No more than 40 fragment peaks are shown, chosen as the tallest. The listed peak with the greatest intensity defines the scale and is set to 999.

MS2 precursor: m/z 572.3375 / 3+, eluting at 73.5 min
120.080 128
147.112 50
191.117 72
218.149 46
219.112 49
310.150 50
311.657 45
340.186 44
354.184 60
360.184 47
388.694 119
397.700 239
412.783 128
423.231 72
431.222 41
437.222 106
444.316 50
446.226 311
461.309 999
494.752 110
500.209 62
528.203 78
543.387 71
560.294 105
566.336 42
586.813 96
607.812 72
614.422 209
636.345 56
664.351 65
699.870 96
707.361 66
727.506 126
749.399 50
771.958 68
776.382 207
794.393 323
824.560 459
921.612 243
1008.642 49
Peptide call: ATHLHFSPPIAVLLAK
Estimated confidence: confident
Modifications: none; Calculated monoisotopic mass: 1713.9930 Da; Error: -1.4 ppm; Explained intensity: 86%; Backbone bonds with an ion: 13 of 15; Measured neutral mass: 1713.991 Da; Residues whose order the peaks leave open: A1-T2
Fragment ions:
147.112 y1
218.149 y2
444.316 y4
543.387 y5
614.422 y6
727.506 y7
824.560 y8
412.783 y8++
921.612 y9
461.309 y9++
1008.642 y10
771.958 y14++
310.150 b3
423.231 b4
560.294 b5
707.361 b6
354.184 b6++
794.393 b7
397.700 b7++
446.226 b8++
494.752 b9++
586.813 b11++
636.345 b12++
776.382 b7-H2O
388.694 b7-H2O++
437.222 b8-H2O++
566.336 parent-H2O+++
120.080 F immonium

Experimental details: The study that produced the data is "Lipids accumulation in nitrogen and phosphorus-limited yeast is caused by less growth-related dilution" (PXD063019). Species listed for the study: Yarrowia lipolytica and Rhodotorula toruloides. Experimental condition: strain: IFO0880; material: cells; method: label-free data-dependent acquisition, Orbitrap Fusion Lumos. The protease here was trypsin. The spectra were recorded with HCD fragmentation.